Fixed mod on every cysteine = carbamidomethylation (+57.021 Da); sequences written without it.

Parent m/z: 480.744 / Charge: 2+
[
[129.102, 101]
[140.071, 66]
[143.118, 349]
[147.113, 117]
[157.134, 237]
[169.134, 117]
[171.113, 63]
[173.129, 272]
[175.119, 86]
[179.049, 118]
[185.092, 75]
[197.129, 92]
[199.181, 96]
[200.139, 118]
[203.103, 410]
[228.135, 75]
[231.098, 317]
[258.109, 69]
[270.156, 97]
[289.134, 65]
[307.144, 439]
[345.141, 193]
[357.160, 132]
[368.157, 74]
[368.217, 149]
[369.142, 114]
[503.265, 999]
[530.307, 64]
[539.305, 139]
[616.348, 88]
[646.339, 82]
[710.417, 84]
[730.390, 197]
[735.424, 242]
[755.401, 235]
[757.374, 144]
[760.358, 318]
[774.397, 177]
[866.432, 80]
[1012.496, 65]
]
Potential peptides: {"TENIPVCK": 0.99}
PTMs: only the fixed ones; Chemical formula: C40H69N11O14S; Theoretical neutral mass: 959.4746 Da; Matched intensity: 44%; Bonds covered: 5 of 7; Measured neutral mass: 959.473 Da; Order not fixed by the main ion series: T1-E2, P5-V6
Fragment annotation:
[
[129.102, 101] [y1-H2O]
[140.071, 66] [none]
[143.118, 349] [none]
[147.113, 117] [y1]
[157.134, 237] [none]
[169.134, 117] [none]
[171.113, 63] [none]
[173.129, 272] [none]
[175.119, 86] [none]
[179.049, 118] [none]
[185.092, 75] [none]
[197.129, 92] [none]
[199.181, 96] [none]
[200.139, 118] [none]
[203.103, 410] [a2]
[228.135, 75] [none]
[231.098, 317] [b2]
[258.109, 69] [none]
[270.156, 97] [none]
[289.134, 65] [y2-H2O]
[307.144, 439] [y2]
[345.141, 193] [b3]
[357.160, 132] [internal PVC]
[368.157, 74] [none]
[368.217, 149] [none]
[369.142, 114] [none]
[503.265, 999] [y4]
[530.307, 64] [none]
[539.305, 139] [none]
[616.348, 88] [y5]
[646.339, 82] [none]
[710.417, 84] [none]
[730.390, 197] [y6]
[735.424, 242] [none]
[755.401, 235] [none]
[757.374, 144] [none]
[760.358, 318] [none]
[774.397, 177] [none]
[866.432, 80] [none]
[1012.496, 65] [none]
]

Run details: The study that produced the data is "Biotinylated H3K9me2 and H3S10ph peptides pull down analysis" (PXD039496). Derived from Mus musculus. Sample details: strain: EGFP-SSC cell line; material: spermatogonial stem cell lysate; time: 48 h differentiation co-culture; extract: biotin-streptavidin peptide pull-down, on-bead digest. The proteins had been digested by trypsin. Spectra from Orbitrap Fusion Lumos. Processing: isotope clusters collapsed and converted to charge 1; other peaks left as measured.